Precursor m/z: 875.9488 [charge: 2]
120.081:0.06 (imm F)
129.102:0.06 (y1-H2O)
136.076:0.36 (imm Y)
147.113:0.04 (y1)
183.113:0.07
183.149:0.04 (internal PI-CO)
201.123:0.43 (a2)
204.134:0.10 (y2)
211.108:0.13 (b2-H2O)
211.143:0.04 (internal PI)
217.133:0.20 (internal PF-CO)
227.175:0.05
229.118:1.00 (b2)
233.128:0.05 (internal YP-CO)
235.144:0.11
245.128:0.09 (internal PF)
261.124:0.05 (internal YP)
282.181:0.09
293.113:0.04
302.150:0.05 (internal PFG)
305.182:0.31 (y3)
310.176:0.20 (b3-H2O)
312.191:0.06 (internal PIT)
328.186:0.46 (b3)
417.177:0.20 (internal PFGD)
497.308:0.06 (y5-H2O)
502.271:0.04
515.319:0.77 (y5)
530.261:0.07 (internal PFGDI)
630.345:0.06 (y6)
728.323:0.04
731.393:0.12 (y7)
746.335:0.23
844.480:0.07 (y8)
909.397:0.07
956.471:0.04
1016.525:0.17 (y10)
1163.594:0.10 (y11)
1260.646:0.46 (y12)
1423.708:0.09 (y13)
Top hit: EVVYPFGDITDPITGK
Confidence: 99%
Not ruled out: none
Mods: none

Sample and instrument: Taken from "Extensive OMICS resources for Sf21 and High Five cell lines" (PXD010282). Species in the dataset: Spodoptera frugiperda and Trichoplusia ni. Sample details: strain: Sf21; material: cells; extract: tryptic peptides, high pH reversed-phase prefractionated; method: MaxQuant Andromeda peak list, HCD FTMS. Cleavage enzyme: trypsin. The peak lists were processed by MaxQuant, which moves fragments of known charge to their 1+ m/z.